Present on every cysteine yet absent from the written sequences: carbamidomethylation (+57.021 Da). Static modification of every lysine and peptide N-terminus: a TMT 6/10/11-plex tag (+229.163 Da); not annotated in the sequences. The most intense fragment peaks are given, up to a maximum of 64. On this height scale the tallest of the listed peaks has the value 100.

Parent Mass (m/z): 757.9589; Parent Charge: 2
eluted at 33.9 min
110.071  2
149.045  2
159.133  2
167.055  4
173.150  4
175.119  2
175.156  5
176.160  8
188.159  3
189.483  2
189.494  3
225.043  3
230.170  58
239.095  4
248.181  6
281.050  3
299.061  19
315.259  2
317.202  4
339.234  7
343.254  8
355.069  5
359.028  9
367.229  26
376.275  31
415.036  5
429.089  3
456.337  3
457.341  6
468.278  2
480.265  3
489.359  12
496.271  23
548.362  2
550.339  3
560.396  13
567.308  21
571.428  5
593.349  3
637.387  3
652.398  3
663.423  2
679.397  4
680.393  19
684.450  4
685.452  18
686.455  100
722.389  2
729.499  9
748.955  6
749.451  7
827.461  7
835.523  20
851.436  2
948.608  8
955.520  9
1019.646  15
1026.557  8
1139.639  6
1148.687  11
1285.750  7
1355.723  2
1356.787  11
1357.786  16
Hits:
1. HEAIFQALK | 0.99
PTMs: only the fixed ones
Formula: C65[13C]8H117N15[15N]2O17
Theoretical neutral mass: 1513.9022 Da
Matched intensity: 50%
Cleavages seen: 8 of 8
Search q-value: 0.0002
Stretches of unproven order: none
Peak identities:
376.275,y(1) +K
489.359,y(2) +L
560.396,y(3) +A
835.523,y(5) +FQ
948.608,y(6) +I
1019.646,y(7) +A
1148.687,y(8) +E
367.229,b(1) +H
496.271,b(2) +E
567.308,b(3) +A
680.393,b(4) +I
827.461,b(5) +F
955.520,b(6) +Q
1026.557,b(7) +A
1139.639,b(8) +L
339.234,a(1)
468.278,a(2)
652.398,a(4)
748.955,precursor-H2O²⁺
749.451,precursor-NH3²⁺
110.071,imm. H
230.170,tag ion

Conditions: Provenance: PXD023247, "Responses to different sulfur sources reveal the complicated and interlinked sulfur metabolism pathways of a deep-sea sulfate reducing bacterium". The origin of the sample is Oceanidesulfovibrio marinus. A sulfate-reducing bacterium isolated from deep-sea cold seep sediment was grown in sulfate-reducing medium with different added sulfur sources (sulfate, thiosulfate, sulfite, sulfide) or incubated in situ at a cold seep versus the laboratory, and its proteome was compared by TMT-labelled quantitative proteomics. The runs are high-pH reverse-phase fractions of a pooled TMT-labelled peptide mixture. Conditions of this sample: run type: fraction series; strain: CS1; material: cells. Cleaved with trypsin. Spectra from Q Exactive Plus, fragmentation method HCD.